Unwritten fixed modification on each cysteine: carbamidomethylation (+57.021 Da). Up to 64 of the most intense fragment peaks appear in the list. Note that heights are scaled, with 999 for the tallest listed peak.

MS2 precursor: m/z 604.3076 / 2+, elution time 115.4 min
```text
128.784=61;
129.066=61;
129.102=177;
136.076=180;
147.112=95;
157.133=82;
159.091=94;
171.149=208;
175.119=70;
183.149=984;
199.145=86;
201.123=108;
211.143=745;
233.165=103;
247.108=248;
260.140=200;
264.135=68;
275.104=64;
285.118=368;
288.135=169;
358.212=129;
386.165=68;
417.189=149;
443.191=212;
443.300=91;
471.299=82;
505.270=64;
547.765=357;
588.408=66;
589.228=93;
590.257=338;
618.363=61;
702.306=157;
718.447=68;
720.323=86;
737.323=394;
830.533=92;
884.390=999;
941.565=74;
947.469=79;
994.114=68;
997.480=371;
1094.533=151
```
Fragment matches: y(2) (285.118), y(3) (386.165), y(4) (443.191), y(5) (590.257), y(6) (737.323), y(7) (884.390), y(8) (997.480), y(9) (1094.533), y(9)²⁺ (547.765), b(2) (211.143), b(4) (471.299), b(5) (618.363), a(2) (183.149), a(4) (443.300), internal PIF (358.212)
Putative peptide: LPIFFFGTHE - 99%
Modified residues: none
Calculated mass: 1206.6073 Da
Precursor error: -5.5 ppm
Matched intensity: 64%
Precursor neutral mass: 1206.601 Da
Specificity: one end was not made by the enzyme
Stretches of unproven order: H9-E10

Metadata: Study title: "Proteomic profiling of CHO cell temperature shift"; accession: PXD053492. The sample was sourced from Cricetulus griseus. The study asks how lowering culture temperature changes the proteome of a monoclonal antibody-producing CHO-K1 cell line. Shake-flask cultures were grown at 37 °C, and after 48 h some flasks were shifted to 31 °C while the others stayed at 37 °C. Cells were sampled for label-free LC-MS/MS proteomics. Digestion: trypsin. Mass spectrometer: Orbitrap Eclipse. Fragmentation method: HCD.